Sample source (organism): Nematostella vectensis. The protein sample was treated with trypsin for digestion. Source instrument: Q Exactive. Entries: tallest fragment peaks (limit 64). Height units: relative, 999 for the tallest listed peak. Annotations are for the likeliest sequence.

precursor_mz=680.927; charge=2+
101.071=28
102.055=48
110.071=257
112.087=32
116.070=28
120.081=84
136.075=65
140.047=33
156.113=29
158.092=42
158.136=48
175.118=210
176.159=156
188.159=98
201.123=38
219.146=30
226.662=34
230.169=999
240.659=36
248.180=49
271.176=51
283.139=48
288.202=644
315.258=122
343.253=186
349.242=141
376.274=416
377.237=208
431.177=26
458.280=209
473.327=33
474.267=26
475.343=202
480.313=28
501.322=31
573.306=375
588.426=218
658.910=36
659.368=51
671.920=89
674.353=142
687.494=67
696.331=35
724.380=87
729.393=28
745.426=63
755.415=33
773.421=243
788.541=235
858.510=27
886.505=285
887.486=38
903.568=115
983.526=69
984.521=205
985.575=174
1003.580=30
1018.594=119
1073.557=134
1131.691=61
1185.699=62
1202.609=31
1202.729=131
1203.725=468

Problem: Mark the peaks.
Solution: {"230.169": "cleaved tag", "315.258": "a1", "343.253": "b1", "376.274": "y1", "431.177": "int DDTV", "458.280": "b2", "475.343": "y2", "573.306": "b3", "588.426": "y3", "671.920": "parent-H2O(2+)", "674.353": "b4", "687.494": "y4", "745.426": "a5", "755.415": "b5-H2O", "773.421": "b5", "788.541": "y5", "858.510": "a6", "886.505": "b6", "903.568": "y6", "985.575": "b7", "1018.594": "y7"}

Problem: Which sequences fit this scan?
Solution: [+229.1629]-LDDTVLVK[+229.1629]
Chance of being right: 0.99
Alternatives: none